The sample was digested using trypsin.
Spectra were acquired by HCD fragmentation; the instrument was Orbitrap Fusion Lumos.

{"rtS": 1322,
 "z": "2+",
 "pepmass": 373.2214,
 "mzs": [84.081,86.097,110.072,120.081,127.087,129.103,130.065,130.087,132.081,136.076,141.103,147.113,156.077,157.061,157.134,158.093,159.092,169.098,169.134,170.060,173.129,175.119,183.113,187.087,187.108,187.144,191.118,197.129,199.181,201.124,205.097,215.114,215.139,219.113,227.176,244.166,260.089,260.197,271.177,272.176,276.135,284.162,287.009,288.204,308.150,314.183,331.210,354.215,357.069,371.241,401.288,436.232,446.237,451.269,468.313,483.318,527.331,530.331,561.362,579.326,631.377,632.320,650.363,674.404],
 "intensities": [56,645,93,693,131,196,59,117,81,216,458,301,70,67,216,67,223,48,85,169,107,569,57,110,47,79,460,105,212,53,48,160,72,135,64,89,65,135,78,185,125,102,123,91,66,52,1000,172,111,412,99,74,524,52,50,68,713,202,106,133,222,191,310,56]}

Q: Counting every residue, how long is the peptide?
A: The peptide is 7 residues long.

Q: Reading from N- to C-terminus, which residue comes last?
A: Arginine, symbol R.

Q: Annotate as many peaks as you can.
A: 120.081 [Imm-F]; 158.093 [y1-NH3]; 175.119 [y1]; 191.118 [a2]; 219.113 [b2]; 276.135 [b3]; 354.215 [y3-NH3]; 371.241 [y3]; 527.331 [y5]; 674.404 [y6]

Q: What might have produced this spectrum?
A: AFGVPVR (0.99)

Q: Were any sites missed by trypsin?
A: The peptide contains none.